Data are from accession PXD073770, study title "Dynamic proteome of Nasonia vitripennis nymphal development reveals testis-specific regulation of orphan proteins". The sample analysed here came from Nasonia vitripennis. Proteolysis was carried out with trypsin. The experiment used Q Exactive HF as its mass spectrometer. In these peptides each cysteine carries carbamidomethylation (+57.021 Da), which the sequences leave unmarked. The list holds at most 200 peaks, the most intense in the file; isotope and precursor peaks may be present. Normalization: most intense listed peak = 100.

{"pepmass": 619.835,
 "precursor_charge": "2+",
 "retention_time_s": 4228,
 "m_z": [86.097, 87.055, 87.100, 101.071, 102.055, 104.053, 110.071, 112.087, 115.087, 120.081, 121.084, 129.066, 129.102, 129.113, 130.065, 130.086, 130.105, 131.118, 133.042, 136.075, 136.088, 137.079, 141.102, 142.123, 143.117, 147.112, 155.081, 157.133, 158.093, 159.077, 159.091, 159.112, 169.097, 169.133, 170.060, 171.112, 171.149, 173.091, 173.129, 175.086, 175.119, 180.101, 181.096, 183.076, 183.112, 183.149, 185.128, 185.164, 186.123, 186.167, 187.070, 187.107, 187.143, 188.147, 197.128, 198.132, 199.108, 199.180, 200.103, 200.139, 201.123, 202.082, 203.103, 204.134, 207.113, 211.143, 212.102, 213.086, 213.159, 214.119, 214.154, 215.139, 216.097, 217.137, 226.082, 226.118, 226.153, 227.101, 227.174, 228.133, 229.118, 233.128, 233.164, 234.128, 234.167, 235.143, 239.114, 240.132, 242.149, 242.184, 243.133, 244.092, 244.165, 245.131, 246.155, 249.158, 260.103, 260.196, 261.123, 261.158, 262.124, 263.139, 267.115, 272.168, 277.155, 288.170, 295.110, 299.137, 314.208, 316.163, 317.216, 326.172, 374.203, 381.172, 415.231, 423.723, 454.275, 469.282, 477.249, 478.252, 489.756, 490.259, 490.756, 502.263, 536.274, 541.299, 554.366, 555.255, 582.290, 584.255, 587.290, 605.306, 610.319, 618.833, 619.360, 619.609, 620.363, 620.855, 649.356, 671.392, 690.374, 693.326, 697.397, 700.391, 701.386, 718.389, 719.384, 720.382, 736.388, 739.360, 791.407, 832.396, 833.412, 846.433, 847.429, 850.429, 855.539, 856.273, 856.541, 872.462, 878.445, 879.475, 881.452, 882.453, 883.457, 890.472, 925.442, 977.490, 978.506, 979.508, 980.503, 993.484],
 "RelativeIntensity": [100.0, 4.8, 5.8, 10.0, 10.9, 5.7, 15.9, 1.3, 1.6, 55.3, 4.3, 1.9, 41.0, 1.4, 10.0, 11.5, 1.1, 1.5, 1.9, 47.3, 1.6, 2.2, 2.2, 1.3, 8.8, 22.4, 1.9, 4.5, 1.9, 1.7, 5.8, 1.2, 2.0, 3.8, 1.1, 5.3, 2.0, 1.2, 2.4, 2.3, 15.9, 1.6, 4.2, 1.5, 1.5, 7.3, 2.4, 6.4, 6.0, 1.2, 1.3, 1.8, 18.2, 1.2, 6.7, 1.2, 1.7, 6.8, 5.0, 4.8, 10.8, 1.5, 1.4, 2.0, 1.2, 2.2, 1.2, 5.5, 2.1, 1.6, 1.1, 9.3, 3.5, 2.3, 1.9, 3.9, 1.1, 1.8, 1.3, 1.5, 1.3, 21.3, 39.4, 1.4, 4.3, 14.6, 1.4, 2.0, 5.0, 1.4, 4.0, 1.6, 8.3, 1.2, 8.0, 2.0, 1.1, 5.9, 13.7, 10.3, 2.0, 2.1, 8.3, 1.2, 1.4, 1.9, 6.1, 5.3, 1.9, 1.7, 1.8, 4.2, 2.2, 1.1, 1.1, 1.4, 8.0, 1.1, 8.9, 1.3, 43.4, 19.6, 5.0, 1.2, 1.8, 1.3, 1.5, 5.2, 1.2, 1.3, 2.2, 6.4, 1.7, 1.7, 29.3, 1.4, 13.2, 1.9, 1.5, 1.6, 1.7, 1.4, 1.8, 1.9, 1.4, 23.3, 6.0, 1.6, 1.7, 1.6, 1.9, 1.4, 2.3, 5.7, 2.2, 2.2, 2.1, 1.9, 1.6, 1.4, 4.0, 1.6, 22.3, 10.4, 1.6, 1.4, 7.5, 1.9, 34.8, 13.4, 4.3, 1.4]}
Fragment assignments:
ion	m/z
y1	147.112
y2	260.196
y3	317.216
y4	477.249
y5	605.306
y6	718.389
y7	881.452
y8	978.506
y8²⁺	489.756
b2	261.158
y1-H2O	129.102
y1-NH3	130.086
y2-H2O	242.184
a2	233.164
internal GI-CO	143.117
internal GI	171.112
internal LP-CO	183.149
internal LP	211.143
internal LQ-CO	214.154
internal PY-CO	233.128
internal LQ	242.149
internal YL-CO	249.158
internal PY	261.123
internal YL	277.155
internal LPY	374.203
internal PYLQ	502.263
imm. L/I	86.097
imm. Q	101.071
imm. F	120.081
imm. C(cam)	133.042
imm. Y	136.075
imm. L/I iso1	87.100
imm. F iso1	121.084
imm. Y iso1	137.079
a2 iso1	234.167
internal PY iso1	262.124
y4 iso1	478.252
y8²⁺ iso1	490.259
y8²⁺ iso2	490.756
y7 iso1	882.453
y7 iso2	883.457
y8 iso1	979.508
y8 iso2	980.503
Peptide candidates:
- FLPYLQCGIK	0.99
Modifications: only the fixed ones
Elemental formula: C59H91N13O14S
Calculated mass: 1237.6529 Da
Cleavages seen: 8 of 9
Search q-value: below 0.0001
Species: Nasonia vitripennis
Neutral mass: 1237.655 Da
Order taken from the database: F1-L2